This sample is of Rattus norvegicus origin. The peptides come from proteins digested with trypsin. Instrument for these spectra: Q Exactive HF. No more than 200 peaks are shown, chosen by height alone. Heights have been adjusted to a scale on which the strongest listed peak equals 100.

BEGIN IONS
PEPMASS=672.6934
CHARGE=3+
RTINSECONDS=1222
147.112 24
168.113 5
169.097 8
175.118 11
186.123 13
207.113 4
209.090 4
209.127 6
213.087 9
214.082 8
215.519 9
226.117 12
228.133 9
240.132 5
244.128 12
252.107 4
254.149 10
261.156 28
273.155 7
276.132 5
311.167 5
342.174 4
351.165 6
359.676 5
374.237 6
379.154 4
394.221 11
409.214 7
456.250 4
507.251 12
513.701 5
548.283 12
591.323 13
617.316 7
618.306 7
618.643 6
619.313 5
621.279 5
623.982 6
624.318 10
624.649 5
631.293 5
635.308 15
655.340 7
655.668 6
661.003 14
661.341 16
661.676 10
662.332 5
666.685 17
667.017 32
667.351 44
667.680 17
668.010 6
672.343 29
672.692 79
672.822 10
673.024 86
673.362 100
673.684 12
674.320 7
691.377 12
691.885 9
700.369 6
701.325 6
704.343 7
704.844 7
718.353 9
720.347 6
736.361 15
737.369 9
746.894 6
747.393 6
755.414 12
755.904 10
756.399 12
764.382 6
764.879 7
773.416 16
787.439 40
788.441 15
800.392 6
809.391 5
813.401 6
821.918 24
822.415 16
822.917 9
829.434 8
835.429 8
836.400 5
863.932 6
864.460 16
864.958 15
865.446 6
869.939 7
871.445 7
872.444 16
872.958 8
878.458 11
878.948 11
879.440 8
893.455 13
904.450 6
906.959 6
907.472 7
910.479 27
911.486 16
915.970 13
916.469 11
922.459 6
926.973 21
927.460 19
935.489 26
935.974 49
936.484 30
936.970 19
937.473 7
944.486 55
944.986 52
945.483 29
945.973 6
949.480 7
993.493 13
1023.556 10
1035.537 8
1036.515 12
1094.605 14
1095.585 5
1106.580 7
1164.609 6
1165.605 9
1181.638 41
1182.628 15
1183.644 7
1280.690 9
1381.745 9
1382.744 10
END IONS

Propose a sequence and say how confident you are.
KGSSFQTVSALHRENLNK
Conf.: 99%

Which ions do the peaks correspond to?
y1+ 147.112
b2-H2O+ 168.113
b2-NH3+ 169.097
b2+ 186.123
int. NL 228.133
y2-NH3+ 244.128
y2+ 261.156
b3+ 273.155
int. FQ 276.132
b4-H2O+ 342.174
b7-H2O++ 359.676
y3+ 374.237
b8-H2O++ 409.214
b5+ 507.251
y10++ 591.323
y5+ 617.316
b6+ 635.308
p-H2O+++ 666.685
p-NH3+++ 667.017
p-NH3+++ 13C 667.351
p-NH3+++ 13C2 667.680
p-NH3+++ 13C3 668.010
p+++ 672.692
p+++ 13C 673.024
p+++ 13C2 673.362
y12++ 691.377
b13++ 700.369
b7-H2O+ 718.353
b7+ 736.361
b7+ 13C 737.369
y13-NH3++ 746.894
y13-NH3++ 13C 747.393
y13++ 755.414
b14-H2O++ 755.904
y6-NH3+ 756.399
y6+ 773.416
b15-NH3++ 813.401
b15++ 821.918
b15++ 13C 822.415
b15++ 13C2 822.917
b8+ 835.429
y15-NH3++ 863.932
b16-NH3++ 869.939
y15++ 872.444
b16++ 878.458
y7-NH3+ 893.455
b9-H2O+ 904.450
y16-H2O++ 906.959
y16-NH3++ 907.472
y7+ 910.479
y7+ 13C 911.486
y16++ 915.970
y16++ 13C 916.469
b9+ 922.459
b17-NH3++ 926.973
b17++ 935.489
y17-NH3++ 935.974
y17-NH3++ 13C 936.484
y17++ 944.486
y17++ 13C 944.986
y17++ 13C2 945.483
b10+ 993.493
y8+ 1023.556
y9+ 1094.605
b11+ 1106.580
y10-NH3+ 1164.609
y10+ 1181.638
y11+ 1280.690
y12+ 1381.745
y12+ 13C 1382.744